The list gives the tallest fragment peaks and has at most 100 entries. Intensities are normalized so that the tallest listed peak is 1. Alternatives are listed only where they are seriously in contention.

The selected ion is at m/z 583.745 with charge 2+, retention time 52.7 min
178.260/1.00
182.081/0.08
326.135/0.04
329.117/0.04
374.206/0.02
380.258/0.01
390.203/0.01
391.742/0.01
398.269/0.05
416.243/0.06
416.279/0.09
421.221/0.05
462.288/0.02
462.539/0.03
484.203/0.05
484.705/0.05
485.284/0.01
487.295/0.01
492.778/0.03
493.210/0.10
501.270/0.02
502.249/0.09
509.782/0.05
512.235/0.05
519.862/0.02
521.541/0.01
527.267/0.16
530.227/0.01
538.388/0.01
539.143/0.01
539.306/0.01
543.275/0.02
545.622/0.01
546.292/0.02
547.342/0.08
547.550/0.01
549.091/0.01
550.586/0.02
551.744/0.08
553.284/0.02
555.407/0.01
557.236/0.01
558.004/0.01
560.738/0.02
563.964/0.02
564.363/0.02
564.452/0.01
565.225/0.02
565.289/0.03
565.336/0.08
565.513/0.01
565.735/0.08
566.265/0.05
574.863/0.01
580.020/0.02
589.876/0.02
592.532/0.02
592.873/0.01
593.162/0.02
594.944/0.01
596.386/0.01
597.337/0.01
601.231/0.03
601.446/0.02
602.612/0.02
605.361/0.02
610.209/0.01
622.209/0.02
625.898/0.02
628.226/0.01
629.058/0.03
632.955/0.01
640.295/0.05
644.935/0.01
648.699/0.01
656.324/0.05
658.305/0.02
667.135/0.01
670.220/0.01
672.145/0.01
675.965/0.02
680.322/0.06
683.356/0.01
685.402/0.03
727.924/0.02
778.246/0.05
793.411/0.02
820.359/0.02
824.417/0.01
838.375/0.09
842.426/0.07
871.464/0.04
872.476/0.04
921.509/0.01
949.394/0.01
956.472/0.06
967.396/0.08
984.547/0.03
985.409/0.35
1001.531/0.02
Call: YPFGTGGSAM(+15.99)Y [high]
Monoisotopic mass: 1165.4750 Da
Intensity explained: 19%
Cleavages seen: 3 of 10
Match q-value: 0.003
From protein: Protein transport protein Sec31A (SEC31A, O94979)
Protein's organism: Homo sapiens
Labelled peaks: y1 at 182.081, y2 at 329.117, prec-CH4SO²⁺ at 551.744, b5 at 566.265, y6 at 601.231, b9-H2O at 820.359, b9 at 838.375, b10-H2O at 967.396, b10 at 985.409
Likely also present: DVIAEQSVSGY (2+), giving y3 at 326.135, y5 at 512.235, y6 at 640.295, b6 at 656.324, b8 at 842.426

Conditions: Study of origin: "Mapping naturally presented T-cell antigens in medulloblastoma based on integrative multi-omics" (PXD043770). This sample is of Homo sapiens origin. Conditions of this sample: material: brain tumor tissue; clinical group: medulloblastoma; extract: HLA class I immunoprecipitation (W6/32). The peptides were analyzed without enzymatic digestion. Precursors were fragmented using CID; instrument: Orbitrap Fusion Lumos.